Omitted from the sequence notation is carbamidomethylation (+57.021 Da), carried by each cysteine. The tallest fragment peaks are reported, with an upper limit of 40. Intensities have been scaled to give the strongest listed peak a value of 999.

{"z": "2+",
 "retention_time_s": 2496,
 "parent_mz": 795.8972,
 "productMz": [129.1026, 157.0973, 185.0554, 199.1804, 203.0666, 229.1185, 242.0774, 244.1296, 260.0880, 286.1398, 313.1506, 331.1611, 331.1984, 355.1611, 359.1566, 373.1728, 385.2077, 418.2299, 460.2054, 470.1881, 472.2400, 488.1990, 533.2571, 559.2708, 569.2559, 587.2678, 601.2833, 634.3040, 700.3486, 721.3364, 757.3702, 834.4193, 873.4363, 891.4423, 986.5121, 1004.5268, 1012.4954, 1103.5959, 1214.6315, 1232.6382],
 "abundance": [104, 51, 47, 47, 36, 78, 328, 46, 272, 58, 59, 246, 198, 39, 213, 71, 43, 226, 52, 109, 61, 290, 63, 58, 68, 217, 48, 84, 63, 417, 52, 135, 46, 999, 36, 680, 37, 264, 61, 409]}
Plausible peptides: {"DSGVEVLGISTDSPSK": "99%"}
Elemental formula: C66H111N17O28 | Theoretical neutral mass: 1589.7784 Da | Precursor error: +0.9 ppm | Explained intensity: 95% | Backbone bonds with an ion: 12 of 15 | Taxon: Photorhabdus laumondii | Residues the ladder does not order: D1-S2, P14-K16
Peak identities: 331.1984 is y(3) | 418.2299 is y(4) | 533.2571 is y(5) | 634.3040 is y(6) | 721.3364 is y(7) | 834.4193 is y(8) | 891.4423 is y(9) | 1004.5268 is y(10) | 1103.5959 is y(11) | 1232.6382 is y(12) | 203.0666 is b(2) | 260.0880 is b(3) | 359.1566 is b(4) | 488.1990 is b(5) | 587.2678 is b(6) | 700.3486 is b(7) | 757.3702 is b(8) | 129.1026 is y(1)-H2O | 873.4363 is y(9)-H2O | 986.5121 is y(10)-H2O | 1214.6315 is y(12)-H2O | 185.0554 is b(2)-H2O | 242.0774 is b(3)-H2O | 470.1881 is b(5)-H2O | 569.2559 is b(6)-H2O | 331.1611 is a(4) | 460.2054 is a(5) | 559.2708 is a(6) | 157.0973 is int GV | 229.1185 is int VE | 244.1296 is int SGV | 286.1398 is int GVE | 373.1728 is int SGVE | 385.2077 is int GVEV

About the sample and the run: The sample under study is from Photorhabdus laumondii. Protease: trypsin. Recorded on Q Exactive.